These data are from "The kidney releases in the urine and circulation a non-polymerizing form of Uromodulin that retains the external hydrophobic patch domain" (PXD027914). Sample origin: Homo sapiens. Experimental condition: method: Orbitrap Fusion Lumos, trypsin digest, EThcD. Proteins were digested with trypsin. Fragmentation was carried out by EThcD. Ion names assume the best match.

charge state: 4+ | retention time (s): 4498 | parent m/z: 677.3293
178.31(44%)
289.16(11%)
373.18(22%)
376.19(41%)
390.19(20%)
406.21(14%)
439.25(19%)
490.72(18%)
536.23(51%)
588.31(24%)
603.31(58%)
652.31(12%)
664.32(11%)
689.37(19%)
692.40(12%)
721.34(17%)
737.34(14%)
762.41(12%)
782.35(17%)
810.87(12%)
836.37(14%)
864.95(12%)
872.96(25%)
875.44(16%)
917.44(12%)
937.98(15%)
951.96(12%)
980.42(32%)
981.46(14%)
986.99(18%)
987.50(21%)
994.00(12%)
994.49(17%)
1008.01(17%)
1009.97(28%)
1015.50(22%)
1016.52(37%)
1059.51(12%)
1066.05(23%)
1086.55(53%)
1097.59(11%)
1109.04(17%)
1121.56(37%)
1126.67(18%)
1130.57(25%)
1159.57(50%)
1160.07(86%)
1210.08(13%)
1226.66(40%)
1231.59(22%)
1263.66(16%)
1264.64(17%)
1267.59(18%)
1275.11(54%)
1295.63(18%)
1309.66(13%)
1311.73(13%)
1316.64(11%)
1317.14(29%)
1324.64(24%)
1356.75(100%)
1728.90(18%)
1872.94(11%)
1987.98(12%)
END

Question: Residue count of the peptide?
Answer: The peptide has 27 residues.

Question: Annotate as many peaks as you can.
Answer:
289.16	c(2)
376.19	c(3)
390.19	z(4)
406.21	y(4)
490.72	c(9)^2+
536.23	c(4)
588.31	y(6)-18
664.32	c(5)
689.37	z(7)
721.34	c(6)
762.41	y(8)
782.35	c(15)^2+
810.87	c(16)^2+
836.37	c(7)
875.44	z(9)
980.42	c(9)
981.46	c(19)^2+
987.50	y(10)-17
1009.97	c(20)^2+
1059.51	c(21)^2+
1086.55	z(23)^2+
1109.04	c(22)^2+
1159.57	c(23)^2+
1160.07	c(23)^2+ 13C
1210.08	z(25)^2+
1231.59	c(25)^2+
1267.59	z(26)^2+
1275.11	c(26)^2+
1728.90	z(18)+1
1987.98	z(21)+1

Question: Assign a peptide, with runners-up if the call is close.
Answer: {"RDSC[Carbamidomethyl]KGDSGGPLVC[Carbamidomethyl]GGVLEGVVTSGSR": 0.99}

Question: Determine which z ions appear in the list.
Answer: z4, z7, z9, z23, z25 and z26.